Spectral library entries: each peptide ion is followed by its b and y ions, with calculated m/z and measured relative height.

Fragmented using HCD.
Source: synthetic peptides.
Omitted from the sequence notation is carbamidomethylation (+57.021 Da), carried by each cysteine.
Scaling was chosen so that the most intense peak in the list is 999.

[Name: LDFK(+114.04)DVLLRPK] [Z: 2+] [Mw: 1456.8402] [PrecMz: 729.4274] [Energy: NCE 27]
147.113 = 180 [y1+]
244.166 = 330 [y2+]
400.267 = 280 [y3+]
513.351 = 210 [y4+]
541.838 = 170 [y8++]
607.848 = 90 [b9++]
615.372 = 999 [y9++]
618.325 = 180 [b4+]
626.435 = 190 [y5+]
672.885 = 380 [y10++]
725.503 = 180 [y6+]
733.352 = 80 [b5+]
832.420 = 150 [b6+]
840.530 = 490 [y7+]
945.504 = 110 [b7+]
1058.588 = 150 [b8+]
1082.668 = 130 [y8+]
1214.689 = 340 [b9+]
1344.763 = 60 [y10+]
//

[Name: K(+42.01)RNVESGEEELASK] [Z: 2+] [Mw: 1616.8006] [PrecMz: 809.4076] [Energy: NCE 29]
147.113 = 290 [y1+]
234.145 = 999 [y2+]
305.182 = 649 [y3+]
327.214 = 80 [b2+]
407.214 = 20 [b7++]
418.266 = 320 [y4+]
471.736 = 160 [b8++]
536.257 = 310 [b9++]
540.325 = 100 [b4+]
547.309 = 160 [y5+]
600.778 = 669 [b10++]
657.320 = 150 [b11++]
669.368 = 330 [b5+]
676.351 = 80 [y6+]
692.839 = 100 [b12++]
736.355 = 20 [b13++]
756.400 = 120 [b6+]
813.421 = 90 [b7+]
862.415 = 30 [y8+]
942.464 = 310 [b8+]
949.447 = 120 [y9+]
1071.506 = 270 [b9+]
1078.490 = 30 [y10+]
1200.549 = 869 [b10+]
1291.601 = 30 [y12+]
1313.633 = 390 [b11+]
1384.670 = 450 [b12+]
1471.702 = 140 [b13+]
//

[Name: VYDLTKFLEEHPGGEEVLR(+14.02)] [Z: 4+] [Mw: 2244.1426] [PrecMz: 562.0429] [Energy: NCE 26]
263.139 = 90 [b2+]
378.166 = 30 [b3+]
401.287 = 20 [y3+]
435.738 = 190 [y8++]
551.958 = 20 [y14+++]
568.788 = 40 [y10++]
585.641 = 50 [y15+++]
623.335 = 100 [y16+++]
633.310 = 40 [y11++]
661.678 = 999 [y17+++]
689.852 = 40 [y12++]
716.032 = 699 [y18+++]
763.386 = 100 [y13++]
773.415 = 20 [y7+]
827.433 = 40 [y14++]
870.468 = 80 [y8+]
877.957 = 40 [y15++]
//

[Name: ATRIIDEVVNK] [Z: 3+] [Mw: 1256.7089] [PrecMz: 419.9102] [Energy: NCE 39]
147.113 = 360 [y1+]
165.100 = 10 [b3++]
173.092 = 60 [b2+]
221.642 = 10 [b4++]
230.150 = 20 [y4++]
261.156 = 849 [y2+]
329.193 = 999 [b3+]
360.224 = 450 [y3+]
442.277 = 420 [b4+]
459.293 = 150 [y4+]
555.361 = 120 [b5+]
588.335 = 50 [y5+]
670.388 = 719 [b6+]
703.362 = 60 [y6+]
799.431 = 240 [b7+]
//

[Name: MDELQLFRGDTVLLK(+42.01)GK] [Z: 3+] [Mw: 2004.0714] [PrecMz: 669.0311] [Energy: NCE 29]
147.113 = 150 [y1+]
204.134 = 200 [y2+]
247.075 = 549 [b2+]
374.240 = 300 [y3+]
376.117 = 529 [b3+]
487.324 = 220 [y4+]
489.201 = 140 [b4+]
564.840 = 130 [y10++]
600.408 = 280 [y5+]
638.375 = 440 [y11++]
694.917 = 669 [y12++]
699.476 = 50 [y6+]
758.946 = 959 [y13++]
800.524 = 60 [y7+]
815.488 = 529 [y14++]
880.009 = 679 [y15++]
937.523 = 999 [y16++]
972.572 = 40 [y9+]
//

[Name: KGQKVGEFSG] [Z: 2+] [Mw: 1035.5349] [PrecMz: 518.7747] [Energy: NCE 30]
163.071 = 999 [y2+]
186.124 = 61 [b2+]
310.140 = 430 [y3+]
314.182 = 277 [b3+]
364.208 = 108 [b7++]
437.743 = 676 [b8++]
442.277 = 261 [b4+]
481.259 = 446 [b9++]
541.346 = 231 [b5+]
595.272 = 123 [y6+]
598.367 = 77 [b6+]
723.367 = 261 [y7+]
727.410 = 477 [b7+]
851.426 = 108 [y8+]
874.478 = 599 [b8+]
908.447 = 892 [y9+]
//

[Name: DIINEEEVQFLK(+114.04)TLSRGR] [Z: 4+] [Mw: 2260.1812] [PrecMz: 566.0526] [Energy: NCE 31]
175.119 = 30 [y1+]
229.118 = 579 [b2+]
342.202 = 100 [b3+]
456.245 = 30 [b4+]
466.275 = 170 [y7++]
473.612 = 40 [y11+++]
522.817 = 230 [y8++]
596.352 = 789 [y9++]
640.669 = 70 [y15+++]
660.381 = 999 [y10++]
678.364 = 90 [y16+++]
709.915 = 569 [y11++]
774.436 = 659 [y12++]
838.958 = 919 [y13++]
903.479 = 879 [y14++]
960.500 = 569 [y15++]
//

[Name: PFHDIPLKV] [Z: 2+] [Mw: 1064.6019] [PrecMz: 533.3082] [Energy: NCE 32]
118.086 = 90 [y1+]
245.128 = 120 [b2+]
246.181 = 719 [y2+]
305.653 = 40 [b5++]
354.179 = 160 [b6++]
359.265 = 30 [y3+]
382.187 = 220 [b3+]
411.248 = 350 [y7++]
456.318 = 490 [y4+]
474.769 = 70 [b8++]
484.782 = 190 [y8++]
497.214 = 839 [b4+]
569.402 = 140 [y5+]
610.298 = 999 [b5+]
684.429 = 150 [y6+]
707.351 = 420 [b6+]
820.435 = 559 [b7+]
821.488 = 430 [y7+]
968.556 = 150 [y8+]
//

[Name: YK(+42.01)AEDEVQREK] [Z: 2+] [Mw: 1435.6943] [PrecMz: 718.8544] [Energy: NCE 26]
147.113 = 30 [y1+]
334.176 = 569 [b2+]
405.213 = 190 [b3+]
432.257 = 80 [y3+]
534.256 = 70 [b4+]
552.270 = 130 [y9++]
560.315 = 100 [y4+]
581.280 = 50 [b9++]
637.323 = 290 [y10++]
645.802 = 80 [b10++]
649.283 = 120 [b5+]
659.383 = 100 [y5+]
778.325 = 30 [b6+]
788.426 = 220 [y6+]
903.453 = 180 [y7+]
1032.496 = 260 [y8+]
1103.533 = 999 [y9+]
1161.553 = 50 [b9+]
1273.638 = 20 [y10+]
1290.596 = 50 [b10+]
//